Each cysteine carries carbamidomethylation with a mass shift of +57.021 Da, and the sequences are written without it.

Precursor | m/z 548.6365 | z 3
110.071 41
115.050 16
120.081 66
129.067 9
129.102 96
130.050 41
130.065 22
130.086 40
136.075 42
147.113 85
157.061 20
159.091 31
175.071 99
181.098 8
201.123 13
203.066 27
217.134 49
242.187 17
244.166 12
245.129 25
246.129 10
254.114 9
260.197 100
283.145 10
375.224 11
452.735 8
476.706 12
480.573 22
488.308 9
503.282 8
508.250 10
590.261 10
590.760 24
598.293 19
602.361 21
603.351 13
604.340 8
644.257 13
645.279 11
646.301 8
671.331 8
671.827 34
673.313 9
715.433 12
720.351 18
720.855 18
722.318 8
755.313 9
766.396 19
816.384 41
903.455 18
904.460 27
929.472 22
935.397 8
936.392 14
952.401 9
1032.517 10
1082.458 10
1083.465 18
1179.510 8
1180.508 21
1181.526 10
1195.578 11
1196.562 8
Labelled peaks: y1 = 147.113, y2 = 260.197, y3 = 375.224, y4 = 503.282, y6 = 715.433, b8 = 816.384, b9 = 929.472, y1-18 = 129.102, y1-17 = 130.086, y2-18 = 242.187
Interpretation: GTTRADVDLIVQDLK, near certain, 99%
Chemical formula: C70H122N20O25
Precursor mass error: -0.8 ppm
Explained intensity: 29%
Cleavages seen: 6 of 14

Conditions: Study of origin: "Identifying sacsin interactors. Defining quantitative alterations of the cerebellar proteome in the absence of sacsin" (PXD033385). Organisms in this study: Homo sapiens and Mus musculus. Experimental condition: strain: C57BL/6; material: cerebellum; genotype: Sacs knockout; extract: whole tissue lysate (8 M urea); method: Orbitrap Exploris 480. The digest was prepared with trypsin. Fragmented by HCD.